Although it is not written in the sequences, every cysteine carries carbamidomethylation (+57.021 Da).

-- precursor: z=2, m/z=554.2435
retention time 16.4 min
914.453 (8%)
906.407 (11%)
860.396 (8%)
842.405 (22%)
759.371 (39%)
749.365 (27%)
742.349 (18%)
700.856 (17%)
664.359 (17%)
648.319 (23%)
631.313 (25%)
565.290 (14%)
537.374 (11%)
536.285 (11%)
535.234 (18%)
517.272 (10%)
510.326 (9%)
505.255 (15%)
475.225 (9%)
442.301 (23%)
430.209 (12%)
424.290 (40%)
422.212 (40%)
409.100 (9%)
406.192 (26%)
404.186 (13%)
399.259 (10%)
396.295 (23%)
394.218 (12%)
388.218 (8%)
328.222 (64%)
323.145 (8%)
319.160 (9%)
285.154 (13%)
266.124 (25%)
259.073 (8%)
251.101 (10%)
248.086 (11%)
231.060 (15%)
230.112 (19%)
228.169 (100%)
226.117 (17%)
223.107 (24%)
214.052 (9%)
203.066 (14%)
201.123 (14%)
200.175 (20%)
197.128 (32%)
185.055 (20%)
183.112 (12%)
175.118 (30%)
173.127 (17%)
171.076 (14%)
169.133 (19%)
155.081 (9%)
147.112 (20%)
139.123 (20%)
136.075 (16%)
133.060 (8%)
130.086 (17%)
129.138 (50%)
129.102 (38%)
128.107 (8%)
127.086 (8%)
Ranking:
1. DDQTLESGDK - 99%
Modifications: none | Molecular formula: C43H70N12O22 | Calculated monoisotopic mass: 1106.4728 Da | Error: -0.3 ppm | Bonds covered: 7 of 9 | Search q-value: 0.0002 | Protein: Titin (Ttn, A2ASS6) | Position in protein: 14376-14385 | Species: Mus musculus | Order not shown by the fragments: G8-D9
Identified fragments: 129.102 (y1-H2O) | 130.086 (y1-NH3) | 147.112 (y1) | 203.066 (a2) | 231.060 (b2) | 319.160 (y3) | 406.192 (y4) | 430.209 (y8-H2O 2+) | 535.234 (y5) | 648.319 (y6) | 749.365 (y7) | 860.396 (y8-NH3)
Probably co-isolated: VTM[Oxidation]QNLNDR (2+, m/z 553.76): 175.118 (y1) | 201.123 (b2) | 404.186 (y3) | 517.272 (y4) | 631.313 (y5) | 759.371 (y6) | 906.407 (y7)

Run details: Organism(s): Mus musculus. Sample details: strain: C57BL/6J; material: quadriceps muscle; extract: multiplexed kinase inhibitor bead enrichment. Cleaved with trypsin. The measurements used Q Exactive HF as the mass spectrometer and HCD for fragmentation.